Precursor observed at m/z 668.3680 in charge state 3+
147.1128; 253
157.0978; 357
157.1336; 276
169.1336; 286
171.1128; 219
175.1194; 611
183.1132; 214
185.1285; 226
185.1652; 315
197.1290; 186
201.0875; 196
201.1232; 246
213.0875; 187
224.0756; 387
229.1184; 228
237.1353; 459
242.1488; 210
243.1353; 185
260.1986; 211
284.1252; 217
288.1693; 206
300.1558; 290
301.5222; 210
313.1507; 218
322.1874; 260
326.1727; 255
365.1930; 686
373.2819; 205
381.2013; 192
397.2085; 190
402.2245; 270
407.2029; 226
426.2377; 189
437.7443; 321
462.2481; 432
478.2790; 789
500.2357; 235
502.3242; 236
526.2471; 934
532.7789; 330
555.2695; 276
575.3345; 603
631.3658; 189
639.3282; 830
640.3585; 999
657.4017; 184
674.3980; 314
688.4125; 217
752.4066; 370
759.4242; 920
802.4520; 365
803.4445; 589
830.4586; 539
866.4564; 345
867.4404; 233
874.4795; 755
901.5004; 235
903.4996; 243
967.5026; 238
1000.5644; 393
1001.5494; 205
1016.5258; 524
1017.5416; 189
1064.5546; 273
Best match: VHQLPVEALDAAGAEELLK
Estimated probability: 0.99
Modified residues: none | Molecular formula: C89H147N23O29 | Theoretical neutral mass: 2002.0735 Da | Mass error: +4.3 ppm | Share of listed intensity explained: 41% | Residues the ladder does not order: V1-H2, G13-A14
Ion assignments:
ion	m/z
y1	147.1128
b2	237.1353
y2	260.1986
b5^2+	288.1693
internal VEA	300.1558
internal PVE	326.1727
b3	365.1930
y3	373.2819
internal PVEA	397.2085
b7^2+	402.2245
b8^2+	437.7443
b4	478.2790
y4	502.3242
b5	575.3345
y5	631.3658
b6	674.3980
y7	759.4242
b7	803.4445
y8	830.4586
b8	874.4795
y9	901.5004
y10	1016.5258

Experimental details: The analysed material came from Streptomyces peucetius subsp. caesius. The peptides result from digestion with trypsin. Tandem mass spectra were obtained on Q Exactive HF by means of HCD fragmentation.